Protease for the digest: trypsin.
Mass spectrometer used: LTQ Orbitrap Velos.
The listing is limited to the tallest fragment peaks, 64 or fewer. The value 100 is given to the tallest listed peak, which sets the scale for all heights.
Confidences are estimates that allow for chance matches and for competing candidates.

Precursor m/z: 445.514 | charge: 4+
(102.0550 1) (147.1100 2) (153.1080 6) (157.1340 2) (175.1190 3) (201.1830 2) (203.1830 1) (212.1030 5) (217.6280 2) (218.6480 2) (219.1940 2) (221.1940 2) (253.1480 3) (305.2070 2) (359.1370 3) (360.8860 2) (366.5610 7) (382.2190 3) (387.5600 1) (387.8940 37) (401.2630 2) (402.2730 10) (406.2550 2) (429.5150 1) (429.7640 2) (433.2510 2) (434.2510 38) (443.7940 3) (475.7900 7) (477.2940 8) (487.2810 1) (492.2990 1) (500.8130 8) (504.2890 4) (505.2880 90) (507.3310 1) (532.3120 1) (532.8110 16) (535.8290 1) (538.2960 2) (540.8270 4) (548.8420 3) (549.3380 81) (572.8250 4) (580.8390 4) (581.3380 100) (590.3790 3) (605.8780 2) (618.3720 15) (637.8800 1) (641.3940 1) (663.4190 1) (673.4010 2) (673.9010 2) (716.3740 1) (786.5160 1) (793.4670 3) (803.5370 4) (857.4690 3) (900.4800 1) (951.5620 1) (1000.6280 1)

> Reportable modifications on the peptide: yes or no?
Yes. What should be reported: an iTRAQ 8-plex tag on the N-terminus, oxidation on M6 and an iTRAQ 8-plex tag on K9.

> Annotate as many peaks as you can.
immonium E at 102.06, y1 at 175.12, internal PN at 212.10, internal PNM(ox) at 359.14, y7³⁺ at 387.89, y4²⁺ at 402.27, a1 at 406.26, p-CH4SO⁴⁺ at 429.52, p-CH4SO⁴⁺+i at 429.76, b1 at 434.25, y5-CH4SO²⁺ at 443.79, y5²⁺ at 475.79, a2 at 477.29, b2-H2O at 487.28, y6-CH4SO²⁺ at 500.81, b2 at 505.29, y6²⁺ at 532.81, y7-CH4SO²⁺ at 549.34, y7-NH3²⁺ at 572.83, y7²⁺ at 581.34, a3 at 590.38, y8-CH4SO²⁺ at 605.88, b3 at 618.37, y8²⁺ at 637.88, y9-CH4SO²⁺ at 641.39, y9²⁺ at 673.40, y9²⁺+i at 673.90, y4-NH3 at 786.52, y4 at 803.54

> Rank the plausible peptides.
(itraq8)-EALPNM(ox)PVK(itraq8)R
How sure: 99%
Other candidates: none

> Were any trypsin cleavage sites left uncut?
Number missed: 1, directly after K9.

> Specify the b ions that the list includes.
b1, b2 and b3.

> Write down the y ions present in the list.
y1, y4, y5, y6, y7, y8 and y9.

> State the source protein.
Large ribosomal subunit protein uL14c (rpl14, A0T0I9), residues 44 to 53.